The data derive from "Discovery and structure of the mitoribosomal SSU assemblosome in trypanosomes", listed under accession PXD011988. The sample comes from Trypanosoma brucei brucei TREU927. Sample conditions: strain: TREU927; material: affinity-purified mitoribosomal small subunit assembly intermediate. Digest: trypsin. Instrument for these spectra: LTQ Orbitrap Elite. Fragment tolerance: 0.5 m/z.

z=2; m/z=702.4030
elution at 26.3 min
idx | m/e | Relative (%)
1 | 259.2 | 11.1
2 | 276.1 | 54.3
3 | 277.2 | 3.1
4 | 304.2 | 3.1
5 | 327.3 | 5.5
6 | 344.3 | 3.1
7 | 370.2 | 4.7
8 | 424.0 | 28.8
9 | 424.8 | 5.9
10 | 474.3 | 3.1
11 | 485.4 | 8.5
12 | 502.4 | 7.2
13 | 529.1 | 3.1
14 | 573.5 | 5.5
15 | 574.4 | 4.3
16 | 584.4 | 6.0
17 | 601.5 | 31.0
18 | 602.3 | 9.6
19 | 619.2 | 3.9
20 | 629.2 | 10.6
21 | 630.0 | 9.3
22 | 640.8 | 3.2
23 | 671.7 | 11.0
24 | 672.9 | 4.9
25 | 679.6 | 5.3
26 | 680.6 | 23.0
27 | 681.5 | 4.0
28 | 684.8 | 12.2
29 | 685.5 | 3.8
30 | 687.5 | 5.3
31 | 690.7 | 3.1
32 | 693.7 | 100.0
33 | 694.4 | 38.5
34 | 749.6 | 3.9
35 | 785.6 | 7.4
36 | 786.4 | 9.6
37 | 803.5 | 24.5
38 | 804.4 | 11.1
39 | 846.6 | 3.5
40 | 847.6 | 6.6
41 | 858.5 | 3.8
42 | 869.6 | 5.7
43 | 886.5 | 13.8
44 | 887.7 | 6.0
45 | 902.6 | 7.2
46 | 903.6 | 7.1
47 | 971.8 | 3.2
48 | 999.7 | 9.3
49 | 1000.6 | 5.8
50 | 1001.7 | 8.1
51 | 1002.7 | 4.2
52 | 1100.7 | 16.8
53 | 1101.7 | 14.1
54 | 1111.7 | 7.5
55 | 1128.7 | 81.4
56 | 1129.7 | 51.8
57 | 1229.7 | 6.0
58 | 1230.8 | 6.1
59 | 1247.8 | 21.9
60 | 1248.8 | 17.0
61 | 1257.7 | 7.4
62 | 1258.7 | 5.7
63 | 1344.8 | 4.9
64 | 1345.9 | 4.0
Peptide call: RFVVVPSTIETR [0.99]
PTMs: none; Calculated monoisotopic mass: 1402.7932 Da; Bond coverage: 9 of 11; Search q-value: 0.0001
Ions assigned: [(619.2, "y5"), (803.5, "y7 +PS"), (902.6, "y8 +V"), (1001.7, "y9 +V"), (1100.7, "y10 +V"), (1247.8, "y11 +F"), (304.2, "b2 +RF"), (502.4, "b4 +VV"), (601.5, "b5 +V"), (886.5, "b8 +PST"), (999.7, "b9 +I"), (1128.7, "b10 +E"), (259.2, "y2-NH3"), (786.4, "y7-NH3"), (1230.8, "y11-NH3"), (485.4, "b4-NH3"), (584.4, "b5-NH3"), (680.6, "b6-H2O"), (869.6, "b8-NH3"), (1111.7, "b10-NH3"), (474.3, "a4"), (573.5, "a5"), (858.5, "a8"), (276.1, "y2 or a2"), (693.7, "parent-H2O^2"), (602.3, "b5 13C"), (804.4, "y7 13C"), (887.7, "b8 13C"), (1000.6, "b9 13C"), (1002.7, "y9 13C"), (1101.7, "y10 13C"), (1129.7, "b10 13C"), (1248.8, "y11 13C")]